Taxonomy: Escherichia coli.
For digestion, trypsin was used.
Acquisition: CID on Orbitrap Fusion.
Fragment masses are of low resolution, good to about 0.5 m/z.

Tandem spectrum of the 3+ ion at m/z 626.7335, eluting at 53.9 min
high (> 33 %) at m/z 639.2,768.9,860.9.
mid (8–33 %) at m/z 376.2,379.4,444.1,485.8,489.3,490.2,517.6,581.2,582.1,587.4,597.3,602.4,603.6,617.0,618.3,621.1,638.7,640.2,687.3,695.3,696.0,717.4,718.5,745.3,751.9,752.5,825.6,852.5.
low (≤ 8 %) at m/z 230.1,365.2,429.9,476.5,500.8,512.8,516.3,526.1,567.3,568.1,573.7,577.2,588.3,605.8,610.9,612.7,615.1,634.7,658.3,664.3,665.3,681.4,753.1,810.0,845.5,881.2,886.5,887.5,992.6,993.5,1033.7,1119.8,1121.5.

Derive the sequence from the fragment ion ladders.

Precursor at m/z 626.7335 and 3+, hence neutral mass 1877.179 Da.

Beginning at water plus a proton (19.018), read the y ions from the C-terminus:
y1 376.2: +357.2 = K(+229.16)
y2 489.3: +113.1 = L/I
y3 602.4: +113.1 = L/I
y4 717.4: +115.0 = D
y5 845.5: +128.1 = Q
y6 992.6: +147.1 = F
y7 1121.5: +128.9 = E
From the last y ion to the whole peptide (MH+): 756.7 = an unassigned stretch

b series, read from the N-terminus, beginning at a proton (1.007):
b1 587.4: +586.4 = K(+229.16) with the terminal +229.16
b2 658.3: +70.9 = A
b4 886.5: +228.2 = a mass that would fit D + L/I, or E + V, or M + P, or N + N
b5 1033.7: +147.2 = F

The complement of y 1121.5 lies 99.4 from b 658.3: V

Record: peptide [TMT6plex]-K[TMT6plex]AVEFQDILK[TMT6plex], matched; mass 1877.159 Da, calculated. These steps cannot tell L from I.

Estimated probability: 0.99
Annotation: y1 at 376.2, b3^2+ at 379.4, y2 at 489.3, b5^2+ at 517.6, b6^2+ at 581.2, b1 at 587.4, b1 isotope at 588.3, y3 at 602.4, y8^2+ at 610.9, b7^2+ at 639.2, b2 at 658.3, b8^2+ at 695.3, y4 at 717.4, y4 isotope at 718.5, b9^2+ at 751.9, y5 at 845.5, b4 at 886.5, b4 isotope at 887.5, y6 at 992.6, y6 isotope at 993.5, b5 at 1033.7, y7 at 1121.5